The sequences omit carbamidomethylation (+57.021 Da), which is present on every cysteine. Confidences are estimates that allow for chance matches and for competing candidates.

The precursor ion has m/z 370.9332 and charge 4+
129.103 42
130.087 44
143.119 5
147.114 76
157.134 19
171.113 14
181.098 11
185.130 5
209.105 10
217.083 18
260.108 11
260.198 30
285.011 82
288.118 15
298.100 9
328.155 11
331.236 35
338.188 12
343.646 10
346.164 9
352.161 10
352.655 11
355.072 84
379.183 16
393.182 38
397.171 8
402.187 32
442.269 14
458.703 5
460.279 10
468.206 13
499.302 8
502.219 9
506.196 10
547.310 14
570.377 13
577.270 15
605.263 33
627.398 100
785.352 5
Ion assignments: 147.11 (y1 +K), 260.20 (y2 +L), 331.24 (y3 +A), 460.28 (y4 +E), 547.31 (y5 +S), 346.16 (y12 4+), 260.11 (b2 +VC), 397.17 (b3 +H), 468.21 (b4 +A), 605.26 (b5 +H), 402.19 (b7 2+ +PT), 129.10 (y1-H2O), 130.09 (y1-NH3), 442.27 (y4-H2O), 785.35 (b7-H2O), 393.18 (b7-H2O 2+), 458.70 (b8-H2O 2+), 502.22 (b9-H2O 2+), 577.27 (a5), 157.13 (internal-AL-CO), 185.13 (internal-AL), 209.11 (internal-HA), 217.08 (internal-SE), 298.10 (internal-CH), 506.20 (internal-CHAH)
First choice: VCHAHPTMSEALK
Confidence: 0.50
Also possible: VCHAHPTMSEAIK, 0.50

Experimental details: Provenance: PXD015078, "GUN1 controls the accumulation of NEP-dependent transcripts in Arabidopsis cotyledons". Sample origin: Arabidopsis thaliana. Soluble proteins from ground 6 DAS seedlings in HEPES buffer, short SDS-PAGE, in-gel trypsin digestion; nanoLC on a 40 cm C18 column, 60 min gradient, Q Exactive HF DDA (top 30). The digestion used trypsin.